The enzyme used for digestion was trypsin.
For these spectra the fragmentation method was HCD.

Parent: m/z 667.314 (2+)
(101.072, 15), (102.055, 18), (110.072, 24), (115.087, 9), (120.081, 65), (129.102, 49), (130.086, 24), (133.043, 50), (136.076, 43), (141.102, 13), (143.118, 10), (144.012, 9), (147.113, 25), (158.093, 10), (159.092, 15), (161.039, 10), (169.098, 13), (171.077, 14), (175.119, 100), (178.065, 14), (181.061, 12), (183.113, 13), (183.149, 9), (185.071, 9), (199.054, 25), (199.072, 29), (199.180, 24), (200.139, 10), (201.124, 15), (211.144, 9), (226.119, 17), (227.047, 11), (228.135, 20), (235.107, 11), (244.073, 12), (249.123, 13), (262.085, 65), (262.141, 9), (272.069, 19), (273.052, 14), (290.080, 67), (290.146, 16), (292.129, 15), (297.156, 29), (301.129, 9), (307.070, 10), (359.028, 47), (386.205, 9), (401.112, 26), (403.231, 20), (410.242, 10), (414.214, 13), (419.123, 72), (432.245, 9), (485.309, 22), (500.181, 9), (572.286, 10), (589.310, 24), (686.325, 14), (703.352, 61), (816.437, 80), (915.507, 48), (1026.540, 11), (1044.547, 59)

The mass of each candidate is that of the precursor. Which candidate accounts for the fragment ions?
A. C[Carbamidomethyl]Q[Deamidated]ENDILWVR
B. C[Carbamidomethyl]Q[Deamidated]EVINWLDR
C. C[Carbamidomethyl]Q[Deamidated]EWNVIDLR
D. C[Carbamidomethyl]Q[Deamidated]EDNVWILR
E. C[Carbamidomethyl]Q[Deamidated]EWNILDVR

The answer is C[Carbamidomethyl]Q[Deamidated]EVINWLDR, option B.

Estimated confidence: confident, 99%
Peak identities: 102.06 immonium E, 133.04 a1+, 158.09 y1-NH3+, 159.09 immonium W, 175.12 y1+, 200.14 int. IN-CO, 228.14 int. IN, 262.09 a2+, 272.07 b2-H2O+, 273.05 b2-NH3+, 290.08 b2+, 290.15 y2+, 301.13 int. NW, 386.21 y3-NH3+, 401.11 b3-H2O+, 403.23 y3+, 414.21 int. INW, 419.12 b3+, 500.18 b4-H2O+, 572.29 y4-NH3+, 589.31 y4+, 686.33 y5-NH3+, 703.35 y5+, 816.44 y6+, 915.51 y7+, 1026.54 y8-H2O+, 1044.55 y8+